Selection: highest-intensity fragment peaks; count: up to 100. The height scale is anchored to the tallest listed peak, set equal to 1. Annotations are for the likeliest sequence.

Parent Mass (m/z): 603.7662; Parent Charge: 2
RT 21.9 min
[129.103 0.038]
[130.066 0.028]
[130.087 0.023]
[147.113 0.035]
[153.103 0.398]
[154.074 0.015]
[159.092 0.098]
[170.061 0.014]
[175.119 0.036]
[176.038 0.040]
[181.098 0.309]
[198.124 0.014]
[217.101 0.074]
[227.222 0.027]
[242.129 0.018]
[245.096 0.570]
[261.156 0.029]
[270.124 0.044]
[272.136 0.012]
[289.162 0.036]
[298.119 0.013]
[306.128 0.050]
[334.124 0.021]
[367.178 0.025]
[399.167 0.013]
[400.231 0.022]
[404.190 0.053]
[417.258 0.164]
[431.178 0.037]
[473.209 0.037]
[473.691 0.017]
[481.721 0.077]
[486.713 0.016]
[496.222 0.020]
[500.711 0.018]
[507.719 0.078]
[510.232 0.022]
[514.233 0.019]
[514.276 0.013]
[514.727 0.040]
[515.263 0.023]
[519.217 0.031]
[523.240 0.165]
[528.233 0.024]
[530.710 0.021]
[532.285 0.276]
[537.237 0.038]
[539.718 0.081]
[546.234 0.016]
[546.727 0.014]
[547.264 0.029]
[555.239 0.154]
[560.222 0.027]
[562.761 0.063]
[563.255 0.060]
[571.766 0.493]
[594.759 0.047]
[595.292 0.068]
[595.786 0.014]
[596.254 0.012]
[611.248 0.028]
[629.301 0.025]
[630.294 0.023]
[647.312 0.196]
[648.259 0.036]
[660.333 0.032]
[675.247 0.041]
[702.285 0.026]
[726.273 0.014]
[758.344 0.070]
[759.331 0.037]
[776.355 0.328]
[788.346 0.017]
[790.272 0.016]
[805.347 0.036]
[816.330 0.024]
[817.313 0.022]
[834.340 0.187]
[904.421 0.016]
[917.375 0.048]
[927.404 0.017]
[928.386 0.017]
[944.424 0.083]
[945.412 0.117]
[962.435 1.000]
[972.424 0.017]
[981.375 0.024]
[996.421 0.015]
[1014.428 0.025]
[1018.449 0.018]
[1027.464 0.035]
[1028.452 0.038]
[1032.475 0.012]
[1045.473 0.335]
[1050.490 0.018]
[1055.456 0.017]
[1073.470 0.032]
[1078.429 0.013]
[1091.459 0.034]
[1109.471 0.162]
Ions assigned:
- 962.435: y7+
- 245.096: b2+
- 571.766: precursor-CH4SO++
- 1045.473: y8-CH4SO+
- 776.355: y6+
- 181.098: b2-CH4SO+
- 532.285: y4+
- 647.312: y5+
- 523.240: y8-CH4SO++
- 417.258: y3+
- 1109.471: y8+
- 555.239: y8++
- 945.412: y7-NH3+
- 159.092: immonium W
- 944.424: y7-H2O+
- 481.721: y7++
- 217.101: a2+
- 758.344: y6-H2O+
- 306.128: int(M(+15.99)W-CO)
- 594.759: precursor-H2O++
- 675.247: b5+
- 129.103: y1-H2O+
- 473.209: y7-NH3++
- 759.331: y6-NH3+
- 431.178: b3+
- 147.113: y1+
- 1091.459: y8-H2O+
- 261.156: y2+
- 611.248: b5-CH4SO+
- 560.222: b4+
- 367.178: b3-CH4SO+
- 629.301: y5-H2O+
- 515.263: y4-NH3+
- 130.087: y1-NH3+
- 400.231: y3-NH3+
- 334.124: int(M(+15.99)W)
- 530.710: b8++
- 496.222: b4-CH4SO+
- 473.691: b7++
- 790.272: b6+
- 546.234: y8-H2O++
- 996.421: b8-CH4SO+
- 726.273: b6-CH4SO+
- 546.727: y8-NH3++
- 514.276: y4-H2O+
- 272.136: int(DR)
First choice: PM(+15.99)WEDDRNK
Conf.: 99%
Theoretical neutral mass: 1205.5135 Da; Error: +3.6 ppm; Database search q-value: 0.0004; Source protein: Eukaryotic translation initiation factor 4E family member 1c isoform X1 (eif4e1c, A0AC58H109); Protein positions: 113-121; Species: Danio rerio; Precursor neutral mass: 1205.518 Da; Order not fixed by the main ion series: none

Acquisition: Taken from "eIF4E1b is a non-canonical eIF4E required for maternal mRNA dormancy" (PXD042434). Taxon: Danio rerio. Enzyme used for proteolysis: trypsin. How were the ions fragmented? By HCD.